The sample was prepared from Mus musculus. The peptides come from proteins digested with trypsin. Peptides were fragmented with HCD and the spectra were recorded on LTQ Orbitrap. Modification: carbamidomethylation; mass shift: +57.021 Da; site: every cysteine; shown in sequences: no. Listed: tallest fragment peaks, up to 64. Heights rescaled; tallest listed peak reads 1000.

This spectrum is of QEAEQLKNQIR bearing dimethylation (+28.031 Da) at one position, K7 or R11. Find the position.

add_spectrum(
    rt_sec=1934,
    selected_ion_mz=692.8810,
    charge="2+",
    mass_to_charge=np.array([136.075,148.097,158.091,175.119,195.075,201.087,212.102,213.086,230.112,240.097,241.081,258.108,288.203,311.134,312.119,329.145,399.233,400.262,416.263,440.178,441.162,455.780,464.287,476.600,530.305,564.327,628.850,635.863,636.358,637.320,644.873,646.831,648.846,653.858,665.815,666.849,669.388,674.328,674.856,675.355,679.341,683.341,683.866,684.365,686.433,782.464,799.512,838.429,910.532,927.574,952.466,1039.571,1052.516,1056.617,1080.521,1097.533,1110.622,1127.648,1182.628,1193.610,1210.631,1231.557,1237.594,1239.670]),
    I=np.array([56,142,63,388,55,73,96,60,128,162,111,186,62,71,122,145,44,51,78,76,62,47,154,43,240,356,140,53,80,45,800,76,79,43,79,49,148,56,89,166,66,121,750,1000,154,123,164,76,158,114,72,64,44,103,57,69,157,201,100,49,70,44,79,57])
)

The site is K7, and the peptide is written QEAEQLK[Dimethyl]NQIR. Compatible with y1 at 175.119, y3 at 416.263 and y4 at 530.305: K7. Not compatible: R11.

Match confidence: 90%
Interpreted peaks:
- prec-NH3++, 684.365
- prec-H2O++, 683.866
- y1, 175.119
- y9++, 564.327
- y4, 530.305
- y9, 1127.648
- b2, 258.108
- y6, 799.512
- b2-H2O, 240.097
- y7-NH3, 910.532
- y9-NH3, 1110.622
- y7++, 464.287
- y5, 686.433
- b3, 329.145
- y10++, 628.850
- a2, 230.112
- b3-NH3, 312.119
- y7, 927.574
- b2-NH3, 241.081
- y8, 1056.617
- y3, 416.263
- b7-NH3, 838.429
- b4-H2O, 440.178
- int(EA), 201.087
- b8-NH3, 952.466
- b3-H2O, 311.134
- b10, 1210.631
- y1-NH3, 158.091
- y2, 288.203
- b4-NH3, 441.162
- y10-NH3, 1239.670
- b9-NH3, 1080.521
- y6++, 400.262
- b10-NH3, 1193.610
- y7-NH3++, 455.780
- y3-NH3, 399.233